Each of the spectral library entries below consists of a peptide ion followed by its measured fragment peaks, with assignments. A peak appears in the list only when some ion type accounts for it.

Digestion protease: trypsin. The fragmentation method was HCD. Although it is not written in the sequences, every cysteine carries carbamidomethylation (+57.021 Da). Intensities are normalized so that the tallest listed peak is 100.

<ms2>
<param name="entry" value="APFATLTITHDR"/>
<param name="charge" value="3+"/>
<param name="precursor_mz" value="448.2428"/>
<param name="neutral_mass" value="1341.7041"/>
<m_z>141.102 169.097 175.119 214.106 264.630 290.148 302.150 316.164 320.163 371.697 427.202 428.239 469.757 478.762 488.253 511.232 514.277 528.253 583.325 641.336 742.384 855.469 956.509 1027.558</m_z>
<intensity>32.6 17.8 45.4 4.3 14.9 7.2 14.7 8.4 5.3 6.2 27.6 16.4 5.0 5.0 4.9 5.1 7.3 100.0 8.6 42.8 77.2 28.1 27.0 8.8</intensity>
<annotation>"a2+" "b2+" "y1+" "y3++" "y4++" "y2+" "FAT-H2O internal" "b3+" "FAT internal" "y6++" "y3+" "y7++" "y8-H2O++" "y8++" "b5+" "y4-NH3+" "y9++" "y4+" "b6-H2O+" "y5+" "y6+" "y7+" "y8+" "y9+"</annotation>
</ms2>
Assignment confidence: almost certain